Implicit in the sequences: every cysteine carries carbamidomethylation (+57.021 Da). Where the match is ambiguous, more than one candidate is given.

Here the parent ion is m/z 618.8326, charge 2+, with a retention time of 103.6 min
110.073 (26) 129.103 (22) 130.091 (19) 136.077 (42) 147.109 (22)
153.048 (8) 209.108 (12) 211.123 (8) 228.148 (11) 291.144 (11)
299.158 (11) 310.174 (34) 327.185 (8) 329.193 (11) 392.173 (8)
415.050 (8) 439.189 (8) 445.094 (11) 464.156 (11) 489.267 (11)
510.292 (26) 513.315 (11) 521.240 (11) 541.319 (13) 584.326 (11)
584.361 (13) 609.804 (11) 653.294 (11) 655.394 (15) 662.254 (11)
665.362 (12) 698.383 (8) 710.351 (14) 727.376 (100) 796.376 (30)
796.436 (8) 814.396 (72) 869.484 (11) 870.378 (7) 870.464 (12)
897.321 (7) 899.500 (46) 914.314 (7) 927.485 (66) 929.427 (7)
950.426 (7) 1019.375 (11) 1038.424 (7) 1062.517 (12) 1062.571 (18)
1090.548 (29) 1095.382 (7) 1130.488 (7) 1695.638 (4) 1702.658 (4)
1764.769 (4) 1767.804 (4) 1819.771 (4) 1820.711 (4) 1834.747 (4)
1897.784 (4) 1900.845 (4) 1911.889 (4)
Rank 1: RAEIAADSLYK
Probability: 0.99
Modified residues: none; Molecular formula: C54H89N15O18; Calculated monoisotopic mass: 1235.6510 Da; Backbone bonds with an ion: 6 of 10; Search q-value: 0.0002; Observed mass: 1235.651 Da
Peak identities: y1-H2O = 129.103, Imm-Y = 136.077, b2-NH3 = 211.123, b2 = 228.148, y2 = 310.174, a3 = 329.193, y4 = 510.292, a5 = 513.315, b5 = 541.319, b7-NH3 = 710.351, b7 = 727.376, b8 = 814.396, b9 = 927.485, b10 = 1090.548

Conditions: Sample details: organism: Hordeum vulgare; strain: Golden Promise; material: embryo; extract: phosphopeptide enrichment (HAMMOC, titania). Enzyme: trypsin. Note that the instrument was TripleTOF 5600.